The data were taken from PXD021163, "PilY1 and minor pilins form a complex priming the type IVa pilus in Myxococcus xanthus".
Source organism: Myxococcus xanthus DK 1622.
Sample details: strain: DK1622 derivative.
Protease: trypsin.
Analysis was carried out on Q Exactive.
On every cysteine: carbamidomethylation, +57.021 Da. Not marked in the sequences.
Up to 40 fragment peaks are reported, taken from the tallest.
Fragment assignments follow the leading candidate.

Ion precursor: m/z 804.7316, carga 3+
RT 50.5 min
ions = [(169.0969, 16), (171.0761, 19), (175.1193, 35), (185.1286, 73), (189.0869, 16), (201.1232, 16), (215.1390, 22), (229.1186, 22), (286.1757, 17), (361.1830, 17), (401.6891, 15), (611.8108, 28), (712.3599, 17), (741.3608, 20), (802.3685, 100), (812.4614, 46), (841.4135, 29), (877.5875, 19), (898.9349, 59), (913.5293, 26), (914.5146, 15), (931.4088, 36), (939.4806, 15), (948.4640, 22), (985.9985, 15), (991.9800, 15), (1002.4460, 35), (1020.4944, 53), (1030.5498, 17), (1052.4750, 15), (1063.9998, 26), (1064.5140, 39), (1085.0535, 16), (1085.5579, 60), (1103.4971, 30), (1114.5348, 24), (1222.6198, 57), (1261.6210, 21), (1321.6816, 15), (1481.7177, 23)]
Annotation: 175.1193 y1 | 812.4614 y8 | 1085.5579 y11 | 1222.6198 y12 | 611.8108 y12++ | 1321.6816 y13 | 1481.7177 y14 | 741.3608 y14++ | 841.4135 y16++ | 898.9349 y17++ | 948.4640 y18++ | 991.9800 y19++ | 1020.4944 y20++ | 1063.9998 y21++ | 1114.5348 y22++ | 185.1286 b2 | 286.1757 b3 | 171.0761 internal TS-H2O | 189.0869 internal TS | 201.1232 internal TV | 229.1186 internal VE
Interpretation: LATSGSVDTVCVHGDTPGAVELAR (very high)
Molecular formula: C100H166N30O37S
Precursor mass error: -0.9 ppm
Backbone bonds with an ion: 13 of 23
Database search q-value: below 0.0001
Protein: LamB/YcsF family/allophanate hydrolase family protein (MXAN_1568, Q1DC03)
Residues: 199-222
Taxon: Myxococcus xanthus
Residues the ladder does not order: L1-A2, T9-V10, G14-T16, P17-A23
Another precursor seems to contribute: LKKPSLPLPATYTAEPTQDGER/3 at m/z 804.76, with 361.1830 y3 | 802.3685 y7 | 877.5875 b8 | 931.4088 y8 | 1002.4460 y9 | 1103.4971 y10